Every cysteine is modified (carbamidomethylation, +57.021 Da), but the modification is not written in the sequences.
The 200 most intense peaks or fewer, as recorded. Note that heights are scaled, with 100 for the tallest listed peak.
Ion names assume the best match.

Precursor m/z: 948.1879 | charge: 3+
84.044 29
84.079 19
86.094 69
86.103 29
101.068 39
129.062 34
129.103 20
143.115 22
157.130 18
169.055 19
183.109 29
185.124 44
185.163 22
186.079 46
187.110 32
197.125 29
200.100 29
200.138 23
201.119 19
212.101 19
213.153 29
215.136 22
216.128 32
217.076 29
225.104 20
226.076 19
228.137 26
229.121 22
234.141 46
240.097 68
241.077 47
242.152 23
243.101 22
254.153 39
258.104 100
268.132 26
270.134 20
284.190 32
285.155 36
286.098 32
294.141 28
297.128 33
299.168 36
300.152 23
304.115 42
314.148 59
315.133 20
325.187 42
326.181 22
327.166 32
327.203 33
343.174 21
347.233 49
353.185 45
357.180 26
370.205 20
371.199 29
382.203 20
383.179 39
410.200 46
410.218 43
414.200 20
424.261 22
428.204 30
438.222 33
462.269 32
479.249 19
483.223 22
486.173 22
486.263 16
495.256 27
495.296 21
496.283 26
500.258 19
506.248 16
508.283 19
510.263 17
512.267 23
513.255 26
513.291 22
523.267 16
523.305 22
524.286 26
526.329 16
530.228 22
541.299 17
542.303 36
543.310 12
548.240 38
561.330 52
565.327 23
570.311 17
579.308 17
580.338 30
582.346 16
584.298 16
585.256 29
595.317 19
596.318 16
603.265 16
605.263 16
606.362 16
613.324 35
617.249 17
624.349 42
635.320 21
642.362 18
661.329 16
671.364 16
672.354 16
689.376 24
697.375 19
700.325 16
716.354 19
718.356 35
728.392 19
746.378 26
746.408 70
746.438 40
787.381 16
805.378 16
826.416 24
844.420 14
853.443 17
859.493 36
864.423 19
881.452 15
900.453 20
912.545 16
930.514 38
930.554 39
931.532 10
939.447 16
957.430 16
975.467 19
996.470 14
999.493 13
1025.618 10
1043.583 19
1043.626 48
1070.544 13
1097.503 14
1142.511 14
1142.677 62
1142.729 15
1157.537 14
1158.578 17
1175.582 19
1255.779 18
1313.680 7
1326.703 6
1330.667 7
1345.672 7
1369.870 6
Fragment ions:
234.141 y2
347.233 y3
561.330 y5
689.376 y6
746.408 y7
859.493 y8
930.514 y9
1043.626 y10
1142.677 y11
1255.779 y12
1043.583 y20++
258.104 b2
371.199 b3
541.299 b5
844.420 b8
975.467 b9
1175.582 b11
1345.672 b13
129.103 y1-H2O
671.364 y6-H2O
672.354 y6-NH3
728.392 y7-H2O
1025.618 y10-H2O
240.097 b2-H2O
241.077 b2-NH3
353.185 b3-H2O
410.200 b4-H2O
624.349 b6-H2O
957.430 b9-H2O
1070.544 b10-H2O
1157.537 b11-H2O
242.152 internal ALG
285.155 internal GQV
304.115 internal TDS
314.148 internal AQN
327.203 internal NIV
84.044 immonium E-H2O
86.094 immonium L/I
Call: EQIGITDSMLSVAQNIVLALGQVDLSK
Probability: 90%
Mods: none; Calculated mass: 2841.5158 Da; Error: +9.2 ppm; Intensity explained: 33%; Backbone bonds with an ion: 18 of 26; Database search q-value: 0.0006; Protein: Hop family outer membrane protein HopF (hopF, A0ABD7CBK3); Residues: 144-170; Species: Helicobacter pylori; Neutral mass: 2841.542 Da; Residues the ladder does not order: E1-Q2, G4-I5, T6-D7, L10-S11, V12-A13, Q14-N15, V23-D24, S26-K27

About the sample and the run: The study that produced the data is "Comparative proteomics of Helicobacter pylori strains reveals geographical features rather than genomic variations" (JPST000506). The sample: organism: Helicobacter pylori. Protein cleavage by trypsin.